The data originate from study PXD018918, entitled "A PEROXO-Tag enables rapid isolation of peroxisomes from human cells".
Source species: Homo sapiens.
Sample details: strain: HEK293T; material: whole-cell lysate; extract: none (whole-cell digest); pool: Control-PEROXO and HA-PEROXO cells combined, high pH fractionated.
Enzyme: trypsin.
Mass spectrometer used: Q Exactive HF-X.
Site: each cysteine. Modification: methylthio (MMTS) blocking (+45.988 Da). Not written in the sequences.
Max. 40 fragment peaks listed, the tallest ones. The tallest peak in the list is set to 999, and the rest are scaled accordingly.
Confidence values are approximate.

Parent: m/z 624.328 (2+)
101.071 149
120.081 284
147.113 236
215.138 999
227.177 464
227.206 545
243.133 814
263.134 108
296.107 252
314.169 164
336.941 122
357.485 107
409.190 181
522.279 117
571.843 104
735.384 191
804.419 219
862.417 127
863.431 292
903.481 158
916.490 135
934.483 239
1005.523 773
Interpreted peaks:
147.113 y1
296.107 y2
409.190 y3
522.279 y4
735.384 y6
863.431 y7
934.483 y8
1005.523 y9
243.133 b2
314.169 b3
215.138 a2
101.071 immonium Q
Leading candidate: LEAAQNVLLCK
ID confidence: 99%
Mods: only the fixed ones | Elemental formula: C53H94N14O16S2 | Theoretical neutral mass: 1246.6414 Da | Intensity explained: 65% | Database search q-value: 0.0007 | Source protein: Mediator of RNA polymerase II transcription subunit 17 (MED17, Q9NVC6) | Protein positions: 295-305 | Observed mass: 1246.641 Da